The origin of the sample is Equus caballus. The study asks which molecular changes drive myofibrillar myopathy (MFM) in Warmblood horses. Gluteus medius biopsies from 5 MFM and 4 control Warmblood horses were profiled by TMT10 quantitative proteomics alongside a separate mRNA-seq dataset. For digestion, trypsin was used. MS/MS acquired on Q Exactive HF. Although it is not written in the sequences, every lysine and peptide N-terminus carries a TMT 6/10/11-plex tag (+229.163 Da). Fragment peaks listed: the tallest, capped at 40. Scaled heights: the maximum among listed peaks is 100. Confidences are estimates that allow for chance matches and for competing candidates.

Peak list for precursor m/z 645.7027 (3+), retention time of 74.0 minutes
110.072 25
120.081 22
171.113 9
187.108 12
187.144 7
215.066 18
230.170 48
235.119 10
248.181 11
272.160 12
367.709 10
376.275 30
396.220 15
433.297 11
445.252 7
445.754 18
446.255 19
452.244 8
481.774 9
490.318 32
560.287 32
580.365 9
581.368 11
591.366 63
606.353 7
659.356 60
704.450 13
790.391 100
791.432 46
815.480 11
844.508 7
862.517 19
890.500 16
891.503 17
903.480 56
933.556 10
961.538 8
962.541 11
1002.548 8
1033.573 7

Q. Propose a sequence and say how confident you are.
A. QSDVMIVAGTLTNK (0.99)

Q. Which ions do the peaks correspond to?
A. 790.391 b5 | 591.366 y3 | 659.356 b4 | 903.480 b6 | 230.170 intact tag | 560.287 b3 | 490.318 y2 | 376.275 y1 | 862.517 y6 | 704.450 y4 | 272.160 int GTL | 933.556 y7 | 171.113 int VA | 1002.548 b7 | 844.508 y6-H2O

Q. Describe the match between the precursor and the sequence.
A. Calc. m/z 645.7044, error -2.6 ppm.